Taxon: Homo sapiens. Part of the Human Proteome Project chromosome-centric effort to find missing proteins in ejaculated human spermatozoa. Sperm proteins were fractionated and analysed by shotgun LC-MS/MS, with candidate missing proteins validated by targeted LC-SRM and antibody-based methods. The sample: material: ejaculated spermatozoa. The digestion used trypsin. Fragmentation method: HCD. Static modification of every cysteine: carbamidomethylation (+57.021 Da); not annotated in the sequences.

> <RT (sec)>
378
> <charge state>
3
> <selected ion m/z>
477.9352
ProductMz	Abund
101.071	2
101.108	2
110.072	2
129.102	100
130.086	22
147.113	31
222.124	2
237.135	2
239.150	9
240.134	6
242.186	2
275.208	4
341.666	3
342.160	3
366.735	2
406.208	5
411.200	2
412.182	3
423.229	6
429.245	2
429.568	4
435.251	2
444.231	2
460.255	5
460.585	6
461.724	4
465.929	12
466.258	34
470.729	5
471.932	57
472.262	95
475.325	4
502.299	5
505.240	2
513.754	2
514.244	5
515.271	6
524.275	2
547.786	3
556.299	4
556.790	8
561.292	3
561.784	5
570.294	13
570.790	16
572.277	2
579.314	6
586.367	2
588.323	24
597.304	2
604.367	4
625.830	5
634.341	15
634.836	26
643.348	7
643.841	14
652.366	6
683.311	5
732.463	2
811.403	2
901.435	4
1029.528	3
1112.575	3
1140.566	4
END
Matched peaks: 147.11 y1+, 275.21 y2+, 475.33 y4+, 604.37 y5+, 732.46 y6+, 366.74 y6++, 502.30 y8++, 588.32 y10++, 652.37 y11++, 435.25 y11+++, 643.35 b11++, 129.10 y1-H2O+, 130.09 y1-NH3+, 579.31 y10-H2O++, 239.15 b2-H2O+, 240.13 b2-NH3+, 411.20 b4-H2O+, 412.18 b4-NH3+, 683.31 b6-NH3+, 341.67 b6-H2O++, 342.16 b6-NH3++, 811.40 b7-NH3+, 406.21 b7-NH3++, 470.73 b8-NH3++, 513.75 b9-H2O++, 514.24 b9-NH3++, 1140.57 b10-NH3+, 570.29 b10-H2O++, 570.79 b10-NH3++, 634.34 b11-H2O++, 634.84 b11-NH3++, 101.07 a1+, 471.93 precursor-H2O+++, 472.26 precursor-NH3+++, 242.19 int LK, 101.11 imm K
Best match: QKGDRDKESLKK
Match confidence: 0.99
PTMs: none | Elemental formula: C59H106N20O21 | Calculated mass: 1430.7841 Da | Precursor error: -0.3 ppm | Explained intensity: 77% | Backbone bonds with an ion: 8 of 11 | Source protein: Outer dense fiber protein 2 (ODF2, Q5BJF6) | Residues: 393-404 | Measured neutral mass: 1430.784 Da